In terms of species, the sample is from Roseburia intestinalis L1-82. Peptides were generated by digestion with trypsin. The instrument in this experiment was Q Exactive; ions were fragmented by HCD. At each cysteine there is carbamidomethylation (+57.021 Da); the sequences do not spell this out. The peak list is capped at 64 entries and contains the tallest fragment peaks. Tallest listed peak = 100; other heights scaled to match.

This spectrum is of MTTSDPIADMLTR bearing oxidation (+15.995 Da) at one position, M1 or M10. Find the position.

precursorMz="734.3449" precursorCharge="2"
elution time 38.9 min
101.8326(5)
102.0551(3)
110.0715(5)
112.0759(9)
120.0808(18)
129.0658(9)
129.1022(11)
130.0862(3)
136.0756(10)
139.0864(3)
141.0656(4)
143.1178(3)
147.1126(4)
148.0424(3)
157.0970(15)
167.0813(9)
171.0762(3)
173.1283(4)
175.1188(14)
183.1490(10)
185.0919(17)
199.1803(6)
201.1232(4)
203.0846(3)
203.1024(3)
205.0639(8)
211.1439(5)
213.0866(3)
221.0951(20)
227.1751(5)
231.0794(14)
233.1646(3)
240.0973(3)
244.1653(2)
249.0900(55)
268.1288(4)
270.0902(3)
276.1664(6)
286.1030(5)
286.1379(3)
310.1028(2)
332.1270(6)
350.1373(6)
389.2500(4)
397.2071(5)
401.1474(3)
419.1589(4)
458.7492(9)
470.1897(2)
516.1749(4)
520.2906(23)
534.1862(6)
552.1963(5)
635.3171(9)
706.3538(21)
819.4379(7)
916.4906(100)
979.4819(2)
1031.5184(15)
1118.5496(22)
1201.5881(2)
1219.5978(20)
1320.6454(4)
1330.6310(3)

The evidence from b2 at 249.0900, y4 at 520.2906 and y8 at 916.4906 fits M1 and not M10. The site of modification is M1; the peptide is M(ox)TTSDPIADMLTR.

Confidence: 99%
Annotation:
y1 175.1188
internal-PI-CO 183.1490
b2-CH4SO 185.0919
internal-TT 203.1024
internal-PI 211.1439
internal-DP 213.0866
a2 221.0951
b2-H2O 231.0794
b2 249.0900
y2 276.1664
b3-CH4SO 286.1379
b3-H2O 332.1270
b3 350.1373
y3 389.2500
internal-DPIA 397.2071
b4-H2O 419.1589
y8^2+ 458.7492
y4 520.2906
b5-H2O 534.1862
b5 552.1963
y5 635.3171
y6 706.3538
y7 819.4379
y8 916.4906
y9 1031.5184
y10 1118.5496
y11-H2O 1201.5881
y11 1219.5978
y12 1320.6454